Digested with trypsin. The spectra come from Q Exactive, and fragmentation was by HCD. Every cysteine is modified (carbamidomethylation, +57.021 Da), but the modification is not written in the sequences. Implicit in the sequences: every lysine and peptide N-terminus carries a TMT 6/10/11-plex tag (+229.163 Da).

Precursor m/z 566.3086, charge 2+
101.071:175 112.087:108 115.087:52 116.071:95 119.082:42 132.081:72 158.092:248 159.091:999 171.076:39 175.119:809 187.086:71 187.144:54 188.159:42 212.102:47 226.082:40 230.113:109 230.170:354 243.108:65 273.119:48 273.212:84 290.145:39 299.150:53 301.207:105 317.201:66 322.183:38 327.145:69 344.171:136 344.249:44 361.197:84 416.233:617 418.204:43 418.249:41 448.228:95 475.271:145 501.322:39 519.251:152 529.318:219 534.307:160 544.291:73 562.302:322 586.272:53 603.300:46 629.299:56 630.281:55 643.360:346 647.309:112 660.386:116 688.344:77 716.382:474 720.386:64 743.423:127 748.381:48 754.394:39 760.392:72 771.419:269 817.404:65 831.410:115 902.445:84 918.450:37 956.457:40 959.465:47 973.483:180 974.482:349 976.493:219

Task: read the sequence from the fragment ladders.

Precursor neutral mass is 1130.603 Da (m/z 566.3086, charge state 2+).

The y ladder begins at 19.018 (water plus a proton) and is read from the C-terminus:
y1 175.119: +156.101 = R
y2 361.197: +186.078 = W
y4 603.300: +242.103 = a mass that would fit N + Q
y5 716.382: +113.082 = L/I
y6 831.410: +115.028 = D
Final y -> MH+: 300.20 = A with the terminal +229.16

b series, N-terminal residue first, counted from a proton (1.007):
b1 301.207: +300.200 = A with the terminal +229.16
b2 416.233: +115.026 = D
b3 529.318: +113.085 = L/I
b4 643.360: +114.042 = N
b5 771.419: +128.059 = Q
Between the last b ion and the whole peptide (MH+ - H2O): 342.18 = a mass that would fit R + W

The spectrum matches ADINQWR, whose calculated mass is 1130.604 Da. The steps do not tell L from I, so the letters chosen there are not shown by the ladders.

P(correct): 0.99
Labelled peaks: 159.091: imm. W; 175.119: y1; 416.233: b2; 716.382: y5; 230.170: intact tag; 643.360: b4; 771.419: b5; 158.092: y1-NH3; 529.318: b3; 101.071: imm. Q; 344.171: y2-NH3; 743.423: a5; 831.410: y6; 112.087: imm. R-NH3; 301.207: b1; 361.197: y2; 273.212: a1; 243.108: int NQ; 586.272: y4-NH3; 603.300: y4; 501.322: a3; 754.394: b5-NH3